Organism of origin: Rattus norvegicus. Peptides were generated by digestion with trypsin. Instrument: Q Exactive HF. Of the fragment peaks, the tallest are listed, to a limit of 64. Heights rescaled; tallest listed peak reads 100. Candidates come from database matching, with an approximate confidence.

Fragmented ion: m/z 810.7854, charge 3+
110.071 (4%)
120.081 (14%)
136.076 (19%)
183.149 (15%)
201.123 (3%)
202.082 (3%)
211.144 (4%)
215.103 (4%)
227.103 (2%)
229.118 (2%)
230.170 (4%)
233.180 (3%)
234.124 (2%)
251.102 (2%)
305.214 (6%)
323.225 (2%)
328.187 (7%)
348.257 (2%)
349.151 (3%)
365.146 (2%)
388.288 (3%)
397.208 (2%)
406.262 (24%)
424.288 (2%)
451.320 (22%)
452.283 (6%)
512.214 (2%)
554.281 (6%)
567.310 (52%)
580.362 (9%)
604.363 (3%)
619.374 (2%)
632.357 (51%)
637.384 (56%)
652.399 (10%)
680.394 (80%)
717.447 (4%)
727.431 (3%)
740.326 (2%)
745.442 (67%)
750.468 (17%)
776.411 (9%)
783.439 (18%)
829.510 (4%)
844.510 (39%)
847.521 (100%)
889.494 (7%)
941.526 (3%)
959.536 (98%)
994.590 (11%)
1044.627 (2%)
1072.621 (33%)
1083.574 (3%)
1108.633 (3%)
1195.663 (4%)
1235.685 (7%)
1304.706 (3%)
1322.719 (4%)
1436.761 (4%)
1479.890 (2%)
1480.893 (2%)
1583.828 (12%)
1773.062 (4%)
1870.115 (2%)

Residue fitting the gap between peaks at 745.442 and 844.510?
The gap amounts to 99.068; the matching residue is valine (V) at residue mass 99.068.

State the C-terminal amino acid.
Lysine [K].

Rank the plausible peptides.
[TMTpro]-TPEIVDLYSNFPIGEK[TMTpro], probability 0.99

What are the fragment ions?
y1: 451.320
y2: 580.362
y3: 637.384
y4: 750.468
y5: 847.521
y6: 994.590
y7: 1108.633
y8: 1195.663
b1: 406.262
b3: 632.357
b4: 745.442
b5: 844.510
b6: 959.536
b7: 1072.621
b8: 1235.685
b9: 1322.719
b10: 1436.761
b11: 1583.828
y3-H2O: 619.374
y5-H2O: 829.510
b4-H2O: 727.431
b6-H2O: 941.526
b9-H2O: 1304.706
a3: 604.363
a4: 717.447
a7: 1044.627
int(PI-CO): 183.149
int(DL-CO): 201.123
int(SN): 202.082
int(PI): 211.144
int(VD): 215.103
int(PE): 227.103
int(DL): 229.118
int(YS): 251.102
int(IVD): 328.187
int(SNF): 349.151
int(YSN): 365.146
int(PIGE): 397.208
int(YSNF): 512.214
int(PEIVD): 554.281
imm(F): 120.081
imm(Y): 136.076
cleaved tag: 305.214

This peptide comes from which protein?
Cyclin-G-associated kinase (Gak, P97874), residues 228 to 243.

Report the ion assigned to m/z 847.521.
mz=847.521; ion=y5; description=the last 5 residues (PIGEK), charge 1+